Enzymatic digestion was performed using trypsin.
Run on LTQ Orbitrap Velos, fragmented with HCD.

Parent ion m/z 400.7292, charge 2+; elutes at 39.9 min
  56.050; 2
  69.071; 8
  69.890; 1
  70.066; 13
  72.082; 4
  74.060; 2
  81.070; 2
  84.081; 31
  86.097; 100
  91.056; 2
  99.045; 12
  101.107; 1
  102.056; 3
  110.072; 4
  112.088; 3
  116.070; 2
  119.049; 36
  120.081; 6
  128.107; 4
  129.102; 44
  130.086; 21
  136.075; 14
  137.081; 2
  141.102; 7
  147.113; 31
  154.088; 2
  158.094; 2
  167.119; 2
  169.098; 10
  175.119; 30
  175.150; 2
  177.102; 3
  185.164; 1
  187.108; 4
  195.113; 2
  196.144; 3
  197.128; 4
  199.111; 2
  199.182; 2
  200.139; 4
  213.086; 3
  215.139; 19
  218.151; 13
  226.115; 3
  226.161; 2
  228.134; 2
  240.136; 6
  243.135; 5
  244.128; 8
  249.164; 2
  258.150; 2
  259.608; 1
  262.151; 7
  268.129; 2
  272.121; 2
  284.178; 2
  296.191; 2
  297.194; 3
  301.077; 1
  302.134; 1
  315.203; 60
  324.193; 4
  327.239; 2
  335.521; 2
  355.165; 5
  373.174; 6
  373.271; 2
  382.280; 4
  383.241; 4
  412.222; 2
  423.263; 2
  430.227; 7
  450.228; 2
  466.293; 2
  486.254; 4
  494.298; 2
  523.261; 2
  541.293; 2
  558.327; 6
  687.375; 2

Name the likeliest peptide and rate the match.
(ac)-ISKDPAK
How sure: confident

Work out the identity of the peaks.
P immonium	70.066
K-NH3 immonium	84.081
L/I immonium	86.097
K immonium	101.107
a1	128.107
y1-H2O	129.102
y1-NH3	130.086
internal PA-CO	141.102
y1	147.113
internal PA	169.098
y2-H2O	200.139
internal DP	213.086
a2	215.139
y2	218.151
b2	243.135
internal KD	244.128
y3-H2O	297.194
y3	315.203
y4-H2O	412.222
y4	430.227
b4	486.254
y5-NH3	541.293
y5	558.327

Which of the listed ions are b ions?
b2 and b4.

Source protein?
UDENN domain-containing protein (Dennd2c, Q8C8V8), residues 2 to 8.